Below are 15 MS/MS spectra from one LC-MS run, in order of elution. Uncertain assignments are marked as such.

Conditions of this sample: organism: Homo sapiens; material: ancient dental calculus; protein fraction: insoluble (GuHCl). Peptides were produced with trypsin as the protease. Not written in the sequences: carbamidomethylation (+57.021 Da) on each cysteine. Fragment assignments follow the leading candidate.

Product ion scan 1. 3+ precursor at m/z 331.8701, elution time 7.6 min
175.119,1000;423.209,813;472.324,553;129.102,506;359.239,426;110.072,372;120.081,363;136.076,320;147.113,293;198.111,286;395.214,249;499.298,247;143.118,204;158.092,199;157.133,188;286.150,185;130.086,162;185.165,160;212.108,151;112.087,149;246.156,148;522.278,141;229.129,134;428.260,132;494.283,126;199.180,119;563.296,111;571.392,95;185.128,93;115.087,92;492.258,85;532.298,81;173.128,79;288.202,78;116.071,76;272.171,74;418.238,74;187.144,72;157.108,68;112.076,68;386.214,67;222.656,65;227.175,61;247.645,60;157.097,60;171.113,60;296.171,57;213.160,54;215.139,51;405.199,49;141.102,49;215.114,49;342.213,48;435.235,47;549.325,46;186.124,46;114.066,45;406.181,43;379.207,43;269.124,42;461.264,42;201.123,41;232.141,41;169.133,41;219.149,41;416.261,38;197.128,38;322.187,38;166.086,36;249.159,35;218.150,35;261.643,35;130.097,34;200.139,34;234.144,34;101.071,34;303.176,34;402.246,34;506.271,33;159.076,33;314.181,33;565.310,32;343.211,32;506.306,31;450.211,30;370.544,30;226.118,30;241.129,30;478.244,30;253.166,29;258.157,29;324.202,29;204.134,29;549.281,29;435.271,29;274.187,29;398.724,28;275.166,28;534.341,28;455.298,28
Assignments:
175.119	y1
246.156	y2
359.239	y3
472.324	y4
571.392	y5
286.150	b2
423.209	b3
212.108	b3²⁺
522.278	b4
261.643	b4²⁺
157.108	y1-H2O
158.092	y1-NH3
229.129	y2-NH3
342.213	y3-NH3
455.298	y4-NH3
269.124	b2-NH3
405.199	b3-H2O
406.181	b3-NH3
258.157	a2
395.214	a3
494.283	a4
157.133	int(LA-CO)
185.128	int(LA)
185.165	int(VL-CO)
199.180	int(LL-CO)
213.160	int(VL)
227.175	int(LL)
110.072	H immonium
112.087	R-NH3 immonium
Proposed peptide: REHVLLAR (0.99)

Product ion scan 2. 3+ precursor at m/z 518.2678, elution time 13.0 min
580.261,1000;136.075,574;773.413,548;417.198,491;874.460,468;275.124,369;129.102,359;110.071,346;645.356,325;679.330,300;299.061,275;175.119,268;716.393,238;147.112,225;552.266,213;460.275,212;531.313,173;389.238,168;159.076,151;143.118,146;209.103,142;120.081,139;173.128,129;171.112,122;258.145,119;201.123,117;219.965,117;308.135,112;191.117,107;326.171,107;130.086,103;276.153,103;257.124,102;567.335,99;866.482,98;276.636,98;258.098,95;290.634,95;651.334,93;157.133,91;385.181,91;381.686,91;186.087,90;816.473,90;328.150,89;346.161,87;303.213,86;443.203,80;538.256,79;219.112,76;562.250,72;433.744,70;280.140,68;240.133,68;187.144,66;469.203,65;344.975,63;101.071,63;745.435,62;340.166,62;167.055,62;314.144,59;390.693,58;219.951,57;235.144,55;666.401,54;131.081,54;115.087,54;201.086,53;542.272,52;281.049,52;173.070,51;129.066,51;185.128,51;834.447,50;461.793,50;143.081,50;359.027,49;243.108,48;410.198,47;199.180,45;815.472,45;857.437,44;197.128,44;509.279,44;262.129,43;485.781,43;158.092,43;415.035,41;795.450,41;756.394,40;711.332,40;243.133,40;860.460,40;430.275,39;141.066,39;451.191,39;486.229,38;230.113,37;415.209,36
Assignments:
147.112	y1
276.153	y2
389.238	y3
460.275	y4
531.313	y5
645.356	y6
716.393	y7
773.413	y8
275.124	b2
346.161	b3
129.102	y1-H2O
130.086	y1-NH3
258.145	y2-H2O
756.394	y8-NH3
328.150	b3-H2O
186.087	int(GGA)
243.108	int(GAN)
257.124	int(ANA)
314.144	int(GANA)
110.071	H immonium
136.075	Y immonium
Proposed peptide: HHANYVGGANAALEK with an M+1 precursor (0.85)

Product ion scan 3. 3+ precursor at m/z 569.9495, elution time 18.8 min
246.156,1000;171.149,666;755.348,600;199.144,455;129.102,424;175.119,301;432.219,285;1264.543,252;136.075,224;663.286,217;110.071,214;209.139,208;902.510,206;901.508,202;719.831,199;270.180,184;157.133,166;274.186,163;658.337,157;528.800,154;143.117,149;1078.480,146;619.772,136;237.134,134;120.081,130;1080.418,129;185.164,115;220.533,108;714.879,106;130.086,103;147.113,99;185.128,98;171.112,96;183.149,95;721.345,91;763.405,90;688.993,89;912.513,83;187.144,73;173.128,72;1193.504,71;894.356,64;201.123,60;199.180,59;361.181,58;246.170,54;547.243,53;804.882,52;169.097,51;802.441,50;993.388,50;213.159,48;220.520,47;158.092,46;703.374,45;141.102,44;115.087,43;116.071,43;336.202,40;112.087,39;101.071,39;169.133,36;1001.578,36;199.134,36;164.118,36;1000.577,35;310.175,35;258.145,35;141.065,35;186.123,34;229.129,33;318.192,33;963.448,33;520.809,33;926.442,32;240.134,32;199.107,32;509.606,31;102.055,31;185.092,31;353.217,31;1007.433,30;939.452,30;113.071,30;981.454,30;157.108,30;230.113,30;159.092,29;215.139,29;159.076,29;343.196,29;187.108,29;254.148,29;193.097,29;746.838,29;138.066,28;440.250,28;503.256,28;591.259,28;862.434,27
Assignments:
175.119	y1
246.156	y2
361.181	y3
432.219	y4
547.243	y5
591.259	y10²⁺
619.772	y11²⁺
663.286	y12²⁺
719.831	y13²⁺
755.348	y14²⁺
804.882	y15²⁺
199.144	b2
270.180	b3
157.108	y1-H2O
158.092	y1-NH3
229.129	y2-NH3
746.838	y14-NH3²⁺
171.149	a2
143.117	int(VA-CO)
157.133	int(AL-CO)
171.112	int(VA)
173.128	int(LS-CO)
185.128	int(AL)
201.123	int(LS)
240.134	int(LSG-H2O)
258.145	int(LSG)
102.055	E immonium
112.087	R-NH3 immonium
136.075	Y immonium
Proposed peptide: VVALSGGYEREDAN[+0.9840]AR (0.99)

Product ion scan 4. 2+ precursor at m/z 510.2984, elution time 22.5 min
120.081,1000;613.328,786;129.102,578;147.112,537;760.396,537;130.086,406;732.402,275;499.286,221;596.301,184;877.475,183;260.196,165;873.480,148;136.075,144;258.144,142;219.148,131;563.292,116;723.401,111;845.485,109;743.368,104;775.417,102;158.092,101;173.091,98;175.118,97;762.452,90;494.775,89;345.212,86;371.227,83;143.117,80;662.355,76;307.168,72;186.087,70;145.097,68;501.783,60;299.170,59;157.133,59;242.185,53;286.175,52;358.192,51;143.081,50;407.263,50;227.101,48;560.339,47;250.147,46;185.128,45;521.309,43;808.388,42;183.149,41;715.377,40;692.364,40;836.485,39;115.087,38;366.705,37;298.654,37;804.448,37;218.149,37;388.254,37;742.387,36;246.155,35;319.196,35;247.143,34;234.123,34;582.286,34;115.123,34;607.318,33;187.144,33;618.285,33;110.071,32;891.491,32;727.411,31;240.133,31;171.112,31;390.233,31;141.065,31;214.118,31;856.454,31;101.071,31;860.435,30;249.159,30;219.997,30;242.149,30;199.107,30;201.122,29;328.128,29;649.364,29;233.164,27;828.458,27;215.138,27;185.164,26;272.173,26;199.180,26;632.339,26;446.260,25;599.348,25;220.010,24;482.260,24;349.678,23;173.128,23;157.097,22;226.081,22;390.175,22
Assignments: none
Proposed peptide: no peptide assigned

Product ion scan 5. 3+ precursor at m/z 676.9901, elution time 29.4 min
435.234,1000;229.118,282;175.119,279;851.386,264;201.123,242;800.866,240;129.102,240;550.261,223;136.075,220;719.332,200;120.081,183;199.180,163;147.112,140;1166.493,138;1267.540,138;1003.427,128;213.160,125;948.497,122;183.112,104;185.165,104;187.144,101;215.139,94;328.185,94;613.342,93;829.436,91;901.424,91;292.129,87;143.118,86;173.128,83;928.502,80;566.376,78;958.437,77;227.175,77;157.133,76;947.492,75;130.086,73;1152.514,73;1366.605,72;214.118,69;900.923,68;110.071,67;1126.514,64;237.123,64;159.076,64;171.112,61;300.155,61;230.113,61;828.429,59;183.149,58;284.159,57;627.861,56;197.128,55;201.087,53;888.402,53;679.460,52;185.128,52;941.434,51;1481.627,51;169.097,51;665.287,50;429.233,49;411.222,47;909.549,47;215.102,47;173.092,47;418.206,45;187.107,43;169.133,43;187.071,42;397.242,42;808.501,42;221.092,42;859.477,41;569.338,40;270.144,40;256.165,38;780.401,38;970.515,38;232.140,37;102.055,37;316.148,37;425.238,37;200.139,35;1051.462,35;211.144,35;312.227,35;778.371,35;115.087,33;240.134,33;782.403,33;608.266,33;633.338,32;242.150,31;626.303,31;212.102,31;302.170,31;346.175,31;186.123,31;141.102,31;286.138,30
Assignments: none
Proposed peptide: unassigned

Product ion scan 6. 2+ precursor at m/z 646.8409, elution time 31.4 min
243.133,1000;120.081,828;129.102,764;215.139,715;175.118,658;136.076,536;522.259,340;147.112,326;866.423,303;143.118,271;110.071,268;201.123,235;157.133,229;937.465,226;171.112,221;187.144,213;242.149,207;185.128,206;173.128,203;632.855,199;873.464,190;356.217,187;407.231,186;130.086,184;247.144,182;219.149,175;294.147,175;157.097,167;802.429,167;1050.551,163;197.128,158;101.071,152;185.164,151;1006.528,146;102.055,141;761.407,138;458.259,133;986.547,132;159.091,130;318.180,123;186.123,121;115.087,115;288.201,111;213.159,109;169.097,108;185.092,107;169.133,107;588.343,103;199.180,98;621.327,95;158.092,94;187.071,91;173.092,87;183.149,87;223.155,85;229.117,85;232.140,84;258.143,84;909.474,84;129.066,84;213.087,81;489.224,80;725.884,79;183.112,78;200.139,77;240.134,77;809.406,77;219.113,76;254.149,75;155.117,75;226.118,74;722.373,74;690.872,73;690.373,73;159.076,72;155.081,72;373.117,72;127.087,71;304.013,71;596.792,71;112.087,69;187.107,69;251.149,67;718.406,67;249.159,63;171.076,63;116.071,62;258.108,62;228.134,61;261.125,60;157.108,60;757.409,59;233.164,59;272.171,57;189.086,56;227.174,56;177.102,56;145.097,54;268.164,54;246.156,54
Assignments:
147.112	y1
294.147	y2
407.231	y3
522.259	y4
621.327	y5
722.373	y6
809.406	y7
866.423	y8
937.465	y9
1050.551	y10
243.133	b2
356.217	b3
129.102	y1-H2O
130.086	y1-NH3
458.259	y4-CH4SO
802.429	y8-CH4SO
873.464	y9-CH4SO
986.547	y10-CH4SO
215.139	a2
242.149	int(LAG)
102.055	E immonium
Proposed peptide: LELAGSTVN[+0.9840]LM[+15.9949]K (0.99)

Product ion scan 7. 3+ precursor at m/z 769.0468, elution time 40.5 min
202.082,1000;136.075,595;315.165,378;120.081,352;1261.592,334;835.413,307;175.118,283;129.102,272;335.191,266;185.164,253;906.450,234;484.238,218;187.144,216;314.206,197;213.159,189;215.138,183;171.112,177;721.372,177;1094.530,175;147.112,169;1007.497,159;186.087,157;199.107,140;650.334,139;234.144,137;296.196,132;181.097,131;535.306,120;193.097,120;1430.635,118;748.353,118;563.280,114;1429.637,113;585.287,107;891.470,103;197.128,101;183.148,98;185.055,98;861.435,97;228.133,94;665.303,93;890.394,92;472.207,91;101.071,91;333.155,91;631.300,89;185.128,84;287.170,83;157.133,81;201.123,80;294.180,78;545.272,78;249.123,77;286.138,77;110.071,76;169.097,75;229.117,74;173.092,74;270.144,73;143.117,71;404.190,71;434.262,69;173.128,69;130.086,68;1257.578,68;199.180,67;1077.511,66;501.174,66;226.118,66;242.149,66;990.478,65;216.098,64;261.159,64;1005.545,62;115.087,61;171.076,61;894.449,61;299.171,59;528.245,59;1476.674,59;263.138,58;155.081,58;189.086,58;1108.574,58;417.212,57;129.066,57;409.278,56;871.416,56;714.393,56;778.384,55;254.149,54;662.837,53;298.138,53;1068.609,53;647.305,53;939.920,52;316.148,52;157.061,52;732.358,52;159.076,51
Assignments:
175.118	y1
472.207	y3
585.287	y4
748.353	y5
861.435	y6
990.478	y7
1077.511	y8
1261.592	y10
631.300	y10²⁺
1476.674	y13
890.394	y16²⁺
939.920	y17²⁺
213.159	b2
314.206	b3
1094.530	y20-H2O²⁺
296.196	b3-H2O
409.278	b4-H2O
185.164	a2
216.098	int(GGT)
286.138	int(TPS)
110.071	H immonium
136.075	Y immonium
Proposed peptide: VITLVN[+0.9840]GMGGTPSSELYICHR (0.90)

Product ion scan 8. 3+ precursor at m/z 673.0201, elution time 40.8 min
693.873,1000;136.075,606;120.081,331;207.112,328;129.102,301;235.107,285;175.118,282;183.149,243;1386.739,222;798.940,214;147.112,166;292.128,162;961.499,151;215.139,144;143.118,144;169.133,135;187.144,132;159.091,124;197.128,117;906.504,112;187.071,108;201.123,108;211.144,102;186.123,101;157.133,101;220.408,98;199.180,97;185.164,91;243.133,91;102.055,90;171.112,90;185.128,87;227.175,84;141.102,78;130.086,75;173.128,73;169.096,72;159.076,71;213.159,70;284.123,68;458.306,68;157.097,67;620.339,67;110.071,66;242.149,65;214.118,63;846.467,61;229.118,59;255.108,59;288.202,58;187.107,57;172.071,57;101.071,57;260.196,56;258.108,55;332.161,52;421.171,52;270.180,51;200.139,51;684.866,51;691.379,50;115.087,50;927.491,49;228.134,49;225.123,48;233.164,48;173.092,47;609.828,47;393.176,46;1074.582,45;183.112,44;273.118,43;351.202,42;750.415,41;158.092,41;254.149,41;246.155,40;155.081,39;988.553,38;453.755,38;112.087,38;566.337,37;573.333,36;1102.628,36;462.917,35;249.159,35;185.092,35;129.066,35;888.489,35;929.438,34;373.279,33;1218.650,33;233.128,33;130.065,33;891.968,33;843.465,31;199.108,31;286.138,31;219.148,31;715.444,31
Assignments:
175.118	y1
246.155	y2
458.306	y4
573.333	y5
715.444	y6
988.553	y8
1218.650	y10
609.828	y10²⁺
1386.739	y12
693.873	y12²⁺
750.415	y13²⁺
798.940	y14²⁺
891.968	y16²⁺
927.491	y17²⁺
235.107	b2
292.128	b3
421.171	b4
158.092	y1-NH3
684.866	y12-H2O²⁺
207.112	a2
393.176	a4
258.108	int(AGE)
284.123	int(GEP)
102.055	E immonium
112.087	R-NH3 immonium
136.075	Y immonium
Proposed peptide: YAGEPIPATECLK[+14.0157]DVLAR (0.85)

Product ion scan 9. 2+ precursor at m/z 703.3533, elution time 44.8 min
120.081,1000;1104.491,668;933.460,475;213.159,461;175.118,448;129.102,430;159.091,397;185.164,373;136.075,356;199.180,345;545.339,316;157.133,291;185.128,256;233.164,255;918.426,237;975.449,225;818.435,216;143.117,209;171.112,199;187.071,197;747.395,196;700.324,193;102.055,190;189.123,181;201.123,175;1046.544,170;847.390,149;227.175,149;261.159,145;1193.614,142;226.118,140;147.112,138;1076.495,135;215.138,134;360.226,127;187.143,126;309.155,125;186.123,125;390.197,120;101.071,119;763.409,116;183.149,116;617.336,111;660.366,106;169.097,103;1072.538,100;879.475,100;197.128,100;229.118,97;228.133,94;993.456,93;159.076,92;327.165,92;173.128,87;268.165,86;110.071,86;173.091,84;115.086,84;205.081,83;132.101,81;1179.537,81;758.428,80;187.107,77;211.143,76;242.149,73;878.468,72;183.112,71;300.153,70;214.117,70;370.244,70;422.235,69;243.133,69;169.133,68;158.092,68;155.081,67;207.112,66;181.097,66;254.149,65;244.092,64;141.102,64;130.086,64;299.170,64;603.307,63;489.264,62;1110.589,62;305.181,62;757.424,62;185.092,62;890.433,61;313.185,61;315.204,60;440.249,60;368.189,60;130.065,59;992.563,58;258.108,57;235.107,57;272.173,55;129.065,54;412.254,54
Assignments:
132.101	y1
189.123	y2
700.324	b6
847.390	b7
918.426	b8
975.449	b9
1104.491	b10
171.112	y2-H2O
890.433	a8
1076.495	a10
102.055	E immonium
120.081	F immonium
Proposed peptide: RLEDGD[+14.0157]FAGELGL (0.25) / RLED[+14.0157]GDFAGELGL (0.25) / R[+14.0157]LEDGDFAGELGL (0.20) / RLE[+14.0157]DGDFAGELGL (0.20)
The site of the modification is ambiguous.

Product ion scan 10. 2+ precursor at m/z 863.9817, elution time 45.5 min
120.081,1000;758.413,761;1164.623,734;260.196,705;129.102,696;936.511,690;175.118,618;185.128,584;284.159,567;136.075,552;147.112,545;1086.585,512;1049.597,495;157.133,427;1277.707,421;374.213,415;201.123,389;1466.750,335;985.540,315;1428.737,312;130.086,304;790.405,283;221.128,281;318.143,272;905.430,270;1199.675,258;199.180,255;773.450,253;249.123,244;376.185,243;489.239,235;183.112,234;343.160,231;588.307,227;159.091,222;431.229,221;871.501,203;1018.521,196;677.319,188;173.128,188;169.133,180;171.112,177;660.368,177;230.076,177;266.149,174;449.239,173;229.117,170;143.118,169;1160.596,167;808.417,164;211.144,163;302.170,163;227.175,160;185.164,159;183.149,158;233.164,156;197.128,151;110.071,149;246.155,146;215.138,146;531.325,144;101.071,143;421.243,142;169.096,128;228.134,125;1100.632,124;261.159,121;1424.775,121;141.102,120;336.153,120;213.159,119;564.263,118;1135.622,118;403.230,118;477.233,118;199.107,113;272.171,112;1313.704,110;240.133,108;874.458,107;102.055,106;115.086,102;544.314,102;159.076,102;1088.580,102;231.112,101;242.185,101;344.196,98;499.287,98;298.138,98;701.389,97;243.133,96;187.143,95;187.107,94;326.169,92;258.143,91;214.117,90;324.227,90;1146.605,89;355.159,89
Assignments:
147.112	y1
260.196	y2
531.325	y4
660.368	y5
773.450	y6
936.511	y7
1049.597	y8
1164.623	y9
1277.707	y10
1424.775	y11
201.123	b2
302.170	b3
449.239	b4
1466.750	b12
129.102	y1-H2O
130.086	y1-NH3
242.185	y2-H2O
1146.605	y9-H2O
183.112	b2-H2O
284.159	b3-H2O
431.229	b4-H2O
544.314	b5-H2O
173.128	a2
421.243	a4
318.143	int(STF-H2O)
336.153	int(STF)
376.185	int(FLD)
477.233	int(TFLD)
102.055	E immonium
120.081	F immonium
136.075	Y immonium
Proposed peptide: ISTFLDIYIERDLK with an M+1 precursor (0.99)

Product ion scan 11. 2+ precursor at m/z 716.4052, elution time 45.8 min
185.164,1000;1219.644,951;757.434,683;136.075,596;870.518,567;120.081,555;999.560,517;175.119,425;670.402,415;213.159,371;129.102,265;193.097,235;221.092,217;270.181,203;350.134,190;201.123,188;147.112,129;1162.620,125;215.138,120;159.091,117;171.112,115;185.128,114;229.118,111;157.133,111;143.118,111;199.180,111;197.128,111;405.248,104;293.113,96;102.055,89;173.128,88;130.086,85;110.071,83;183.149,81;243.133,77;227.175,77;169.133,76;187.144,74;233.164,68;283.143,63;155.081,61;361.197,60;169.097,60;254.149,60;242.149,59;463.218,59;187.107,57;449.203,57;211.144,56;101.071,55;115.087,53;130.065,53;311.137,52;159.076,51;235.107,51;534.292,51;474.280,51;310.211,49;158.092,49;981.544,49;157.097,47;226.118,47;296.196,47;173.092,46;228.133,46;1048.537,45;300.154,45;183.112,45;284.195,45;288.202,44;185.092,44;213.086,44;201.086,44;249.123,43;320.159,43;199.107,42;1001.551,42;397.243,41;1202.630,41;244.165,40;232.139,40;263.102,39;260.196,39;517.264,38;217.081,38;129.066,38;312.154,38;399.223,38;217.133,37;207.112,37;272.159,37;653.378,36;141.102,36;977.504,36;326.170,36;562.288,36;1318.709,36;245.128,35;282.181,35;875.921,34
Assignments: none
Proposed peptide: unassigned

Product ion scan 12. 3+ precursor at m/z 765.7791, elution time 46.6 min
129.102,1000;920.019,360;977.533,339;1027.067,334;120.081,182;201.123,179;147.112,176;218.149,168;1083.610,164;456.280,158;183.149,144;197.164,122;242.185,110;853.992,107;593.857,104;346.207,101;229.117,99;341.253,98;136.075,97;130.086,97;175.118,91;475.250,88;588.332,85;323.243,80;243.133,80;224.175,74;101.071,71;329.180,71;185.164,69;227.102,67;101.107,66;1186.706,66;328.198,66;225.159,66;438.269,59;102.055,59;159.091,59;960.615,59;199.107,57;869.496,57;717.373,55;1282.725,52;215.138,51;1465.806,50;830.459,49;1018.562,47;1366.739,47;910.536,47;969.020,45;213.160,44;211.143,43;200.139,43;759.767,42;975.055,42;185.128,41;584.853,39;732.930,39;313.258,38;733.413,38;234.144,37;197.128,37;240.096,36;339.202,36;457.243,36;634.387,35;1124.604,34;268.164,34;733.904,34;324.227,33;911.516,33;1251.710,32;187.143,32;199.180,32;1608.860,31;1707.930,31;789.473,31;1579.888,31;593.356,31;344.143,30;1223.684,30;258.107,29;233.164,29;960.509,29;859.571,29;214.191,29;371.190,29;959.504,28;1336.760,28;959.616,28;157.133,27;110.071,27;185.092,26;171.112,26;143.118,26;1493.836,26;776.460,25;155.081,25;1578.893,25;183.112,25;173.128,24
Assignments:
147.112	y1
218.149	y2
346.207	y3
475.250	y4
588.332	y5
717.373	y6
830.459	y7
959.504	y8
1282.725	y11
776.460	y13²⁺
869.496	y14²⁺
242.185	b2
341.253	b3
456.280	b4
129.102	y1-H2O
130.086	y1-NH3
200.139	y2-H2O
201.123	y2-NH3
328.198	y3-H2O
329.180	y3-NH3
457.243	y4-H2O
224.175	b2-H2O
225.159	b2-NH3
323.243	b3-H2O
324.227	b3-NH3
438.269	b4-H2O
101.107	a1
214.191	a2
313.258	a3
371.190	int(IEQ)
101.071	Q immonium
102.055	E immonium
159.091	W immonium
960.509	y8 13C
Proposed peptide: KLVDVWLRPLLEIEIEQAK with an M+3 precursor (0.90)

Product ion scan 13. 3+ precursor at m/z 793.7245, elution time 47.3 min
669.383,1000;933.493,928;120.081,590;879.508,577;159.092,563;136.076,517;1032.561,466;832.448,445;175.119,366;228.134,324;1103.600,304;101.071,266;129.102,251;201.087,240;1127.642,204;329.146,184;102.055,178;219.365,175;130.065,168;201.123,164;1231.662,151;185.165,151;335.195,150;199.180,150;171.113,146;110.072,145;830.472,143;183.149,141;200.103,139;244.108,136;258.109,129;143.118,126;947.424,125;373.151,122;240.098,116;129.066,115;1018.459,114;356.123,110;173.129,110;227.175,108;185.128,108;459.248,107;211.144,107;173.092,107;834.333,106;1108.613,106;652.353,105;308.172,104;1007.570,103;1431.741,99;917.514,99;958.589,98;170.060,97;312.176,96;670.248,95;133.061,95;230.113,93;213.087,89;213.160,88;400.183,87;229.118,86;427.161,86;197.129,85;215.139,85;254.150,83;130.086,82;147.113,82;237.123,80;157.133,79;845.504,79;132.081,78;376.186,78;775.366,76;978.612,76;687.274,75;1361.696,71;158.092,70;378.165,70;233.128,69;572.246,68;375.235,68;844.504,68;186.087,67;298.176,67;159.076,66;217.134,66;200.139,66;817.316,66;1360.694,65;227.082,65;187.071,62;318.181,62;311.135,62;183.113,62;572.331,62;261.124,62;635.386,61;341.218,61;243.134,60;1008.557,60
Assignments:
175.119	y1
312.176	y2
459.248	y3
572.331	y4
669.383	y5
335.195	y5²⁺
832.448	y6
933.493	y7
1032.561	y8
1103.600	y9
1231.662	y10
1360.694	y11
1431.741	y12
244.108	b2
373.151	b3
572.246	b5
687.274	b6
947.424	b8
1018.459	b9
158.092	y1-NH3
652.353	y5-NH3
670.248	b6-NH3
817.316	b7-NH3
143.118	int(AV-CO)
157.133	int(LA-CO)
159.076	int(GE-CO)
171.113	int(AV)
173.092	int(EA-CO)
173.129	int(VT-CO)
183.113	int(VT-H2O)
183.149	int(PL-CO)
185.128	int(LA)
187.071	int(GE)
200.103	int(AQ)
201.087	int(EA)
201.123	int(VT)
211.144	int(PL)
230.113	int(EQ-CO)
233.128	int(YP-CO)
240.098	int(EQ-H2O)
258.109	int(EQ)
261.124	int(YP)
311.135	int(EAQ-H2O)
329.146	int(EAQ)
376.186	int(DFL)
400.183	int(AEQA)
101.071	Q immonium
102.055	E immonium
110.072	H immonium
120.081	F immonium
136.076	Y immonium
159.092	W immonium
1361.696	y11 13C
Proposed peptide: WGEAQDFLAEQAVTYPLFHR with an M+1 precursor (0.99)

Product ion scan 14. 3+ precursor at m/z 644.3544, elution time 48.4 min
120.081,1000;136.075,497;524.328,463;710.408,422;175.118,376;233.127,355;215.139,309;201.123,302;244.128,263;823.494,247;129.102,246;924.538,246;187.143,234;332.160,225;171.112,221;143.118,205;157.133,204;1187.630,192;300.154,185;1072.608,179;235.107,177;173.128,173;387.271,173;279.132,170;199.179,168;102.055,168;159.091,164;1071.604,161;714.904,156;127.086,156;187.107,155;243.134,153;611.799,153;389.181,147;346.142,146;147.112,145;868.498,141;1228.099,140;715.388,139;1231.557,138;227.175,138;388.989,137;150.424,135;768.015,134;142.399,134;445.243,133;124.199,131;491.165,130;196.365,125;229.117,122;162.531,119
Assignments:
175.118	y1
387.271	y3
524.328	y4
710.408	y5
823.494	y6
924.538	y7
1071.604	y8
171.112	b2
143.118	a2
332.160	int(PYA)
389.181	int(GPYA)
445.243	int(PYAL)
120.081	F immonium
136.075	Y immonium
159.091	W immonium
1072.608	y8 13C
Proposed peptide: IGPYALQDFTLWHVLR with an M+2 precursor (0.99)

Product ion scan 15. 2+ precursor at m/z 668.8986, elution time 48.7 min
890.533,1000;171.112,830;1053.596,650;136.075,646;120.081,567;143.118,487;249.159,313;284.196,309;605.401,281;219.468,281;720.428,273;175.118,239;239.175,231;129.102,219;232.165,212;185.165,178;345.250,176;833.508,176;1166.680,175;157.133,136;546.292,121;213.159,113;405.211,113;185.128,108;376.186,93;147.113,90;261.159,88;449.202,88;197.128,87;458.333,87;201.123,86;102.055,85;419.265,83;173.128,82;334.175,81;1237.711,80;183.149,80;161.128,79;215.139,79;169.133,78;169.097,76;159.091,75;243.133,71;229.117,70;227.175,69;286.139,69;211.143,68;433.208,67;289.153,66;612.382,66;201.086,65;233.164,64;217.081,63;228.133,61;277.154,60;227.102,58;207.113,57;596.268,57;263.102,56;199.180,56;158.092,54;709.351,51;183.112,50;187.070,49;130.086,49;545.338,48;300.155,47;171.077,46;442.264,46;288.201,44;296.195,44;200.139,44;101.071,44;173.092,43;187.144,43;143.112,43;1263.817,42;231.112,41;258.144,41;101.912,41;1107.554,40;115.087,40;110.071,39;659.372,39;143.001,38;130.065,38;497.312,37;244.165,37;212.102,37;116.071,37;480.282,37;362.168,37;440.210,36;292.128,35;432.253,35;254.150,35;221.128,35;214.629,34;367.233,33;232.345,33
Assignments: none
Proposed peptide: none found